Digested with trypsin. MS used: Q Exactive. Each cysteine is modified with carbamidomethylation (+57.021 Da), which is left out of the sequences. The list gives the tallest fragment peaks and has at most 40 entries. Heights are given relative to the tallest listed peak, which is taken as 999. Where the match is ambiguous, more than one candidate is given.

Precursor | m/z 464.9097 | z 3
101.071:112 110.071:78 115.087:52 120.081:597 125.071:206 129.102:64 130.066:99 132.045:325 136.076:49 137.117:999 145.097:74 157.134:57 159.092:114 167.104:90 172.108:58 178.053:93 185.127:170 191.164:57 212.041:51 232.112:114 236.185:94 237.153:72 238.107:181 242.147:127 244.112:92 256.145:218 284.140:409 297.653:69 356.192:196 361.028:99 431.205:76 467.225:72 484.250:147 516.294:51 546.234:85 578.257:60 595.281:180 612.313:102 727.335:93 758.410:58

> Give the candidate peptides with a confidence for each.
K(+8)VPWFDQQNGR(+10), confident, 99%

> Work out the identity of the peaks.
185.127 (y1 +R(+10)) | 242.147 (y2 +G) | 356.192 (y3 +N) | 484.250 (y4 +Q) | 612.313 (y5 +Q) | 727.335 (y6 +D) | 236.185 (b2 +K(+8)V) | 467.225 (y4-NH3) | 595.281 (y5-NH3) | 431.205 (internal PWF) | 546.234 (internal PWFD) | 101.071 (imm Q) | 120.081 (imm F) | 159.092 (imm W)

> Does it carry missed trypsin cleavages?
Zero.

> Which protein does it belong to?
Histone H1.10 (H1-10, Q92522), residues 76 to 86.